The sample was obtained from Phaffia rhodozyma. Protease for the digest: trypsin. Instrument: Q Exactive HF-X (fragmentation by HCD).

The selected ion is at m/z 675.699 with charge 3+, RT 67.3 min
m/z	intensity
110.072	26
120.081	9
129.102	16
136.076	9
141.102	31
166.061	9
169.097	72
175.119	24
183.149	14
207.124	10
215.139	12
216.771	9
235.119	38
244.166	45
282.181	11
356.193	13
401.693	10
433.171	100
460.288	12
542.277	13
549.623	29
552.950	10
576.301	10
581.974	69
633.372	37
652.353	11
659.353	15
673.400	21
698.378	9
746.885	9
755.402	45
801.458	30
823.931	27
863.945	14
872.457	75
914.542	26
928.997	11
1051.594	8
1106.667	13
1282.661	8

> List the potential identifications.
APLPHNLC[+57.0215]AHLQNVTLAR
Assignment confidence: 99%
Alternative assignments: -

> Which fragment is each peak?
110.072 is immonium H | 141.102 is a2 | 169.097 is b2 | 175.119 is y1 | 207.124 is internal PH-CO | 215.139 is internal TL | 235.119 is internal PH | 282.181 is b3 | 356.193 is internal LQN | 460.288 is y4 | 581.974 is y15³⁺ | 673.400 is y6 | 698.378 is y12²⁺ | 746.885 is y13-NH3²⁺ | 755.402 is y13²⁺ | 801.458 is y7 | 823.931 is y14²⁺ | 863.945 is y15-NH3²⁺ | 872.457 is y15²⁺ | 914.542 is y8 | 928.997 is y16²⁺ | 1051.594 is y9 | 1282.661 is y11